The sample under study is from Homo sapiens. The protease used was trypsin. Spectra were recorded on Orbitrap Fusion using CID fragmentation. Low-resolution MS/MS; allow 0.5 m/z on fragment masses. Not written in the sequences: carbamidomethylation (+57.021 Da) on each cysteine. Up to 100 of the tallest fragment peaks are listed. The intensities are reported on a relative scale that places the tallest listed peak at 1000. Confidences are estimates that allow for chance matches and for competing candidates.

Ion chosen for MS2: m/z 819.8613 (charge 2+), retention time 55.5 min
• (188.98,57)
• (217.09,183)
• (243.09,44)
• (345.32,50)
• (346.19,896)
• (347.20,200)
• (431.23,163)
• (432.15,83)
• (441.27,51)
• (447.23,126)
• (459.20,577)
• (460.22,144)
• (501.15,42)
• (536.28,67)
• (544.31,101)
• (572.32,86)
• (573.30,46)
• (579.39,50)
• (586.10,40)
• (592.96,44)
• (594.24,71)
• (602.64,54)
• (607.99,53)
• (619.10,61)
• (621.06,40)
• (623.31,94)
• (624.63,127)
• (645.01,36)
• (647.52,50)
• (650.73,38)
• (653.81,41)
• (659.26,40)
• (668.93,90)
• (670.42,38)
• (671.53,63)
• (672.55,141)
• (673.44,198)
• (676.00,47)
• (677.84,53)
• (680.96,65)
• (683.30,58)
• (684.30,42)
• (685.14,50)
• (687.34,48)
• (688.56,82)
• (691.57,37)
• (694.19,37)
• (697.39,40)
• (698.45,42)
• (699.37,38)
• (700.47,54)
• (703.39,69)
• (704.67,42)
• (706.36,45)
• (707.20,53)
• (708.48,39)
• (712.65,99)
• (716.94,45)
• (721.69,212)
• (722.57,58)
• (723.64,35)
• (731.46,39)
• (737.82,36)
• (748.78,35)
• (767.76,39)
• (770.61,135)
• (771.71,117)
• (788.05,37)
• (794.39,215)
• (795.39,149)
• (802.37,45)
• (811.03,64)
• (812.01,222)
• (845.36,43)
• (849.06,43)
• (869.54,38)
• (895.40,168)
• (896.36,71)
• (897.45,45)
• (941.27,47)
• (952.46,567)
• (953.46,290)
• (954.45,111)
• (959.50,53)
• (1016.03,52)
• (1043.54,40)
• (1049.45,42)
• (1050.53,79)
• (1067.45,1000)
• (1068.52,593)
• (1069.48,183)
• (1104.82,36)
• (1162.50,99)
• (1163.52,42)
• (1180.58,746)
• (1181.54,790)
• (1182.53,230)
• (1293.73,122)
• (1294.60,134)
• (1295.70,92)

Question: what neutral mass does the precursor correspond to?
Taking the proton mass 1.00728 off the m/z and then multiplying by 2 gives 1637.708 Da.

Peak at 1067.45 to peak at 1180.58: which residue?
The residue matching the gap of 113.13 is leucine or isoleucine (L/I), residue mass 113.08.

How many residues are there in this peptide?
It has 15 residues.

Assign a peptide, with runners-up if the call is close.
* SEEIIDGTSEMNEGK: 99%

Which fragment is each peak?
b2 = 217.09, b3 = 346.19, a4 = 431.23, b4-H2O = 441.27, y4 = 447.23, b4 = 459.20, b4 isotope = 460.22, a5 = 544.31, b5 = 572.32, a6 = 659.26, b6 = 687.34, y7 = 794.39, b8 = 845.36, y8 = 895.40, y8 isotope = 896.36, y9 = 952.46, y9 isotope = 953.46, b10-H2O = 1043.54, y10-H2O = 1049.45, y10 = 1067.45, y10 isotope = 1068.52, y11-H2O = 1162.50, y11 = 1180.58, y12 = 1293.73

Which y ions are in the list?
y4, y7, y8, y9, y10, y11 and y12.

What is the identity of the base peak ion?
The annotation at m/z 1067.45 is y10, which stands for the last 10 residues (DGTSEMNEGK), charge 1+.

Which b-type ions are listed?
b2, b3, b4, b5, b6 and b8.

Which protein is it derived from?
Sp110 nuclear body protein (SP110, Q9HB58), residues 348 to 362.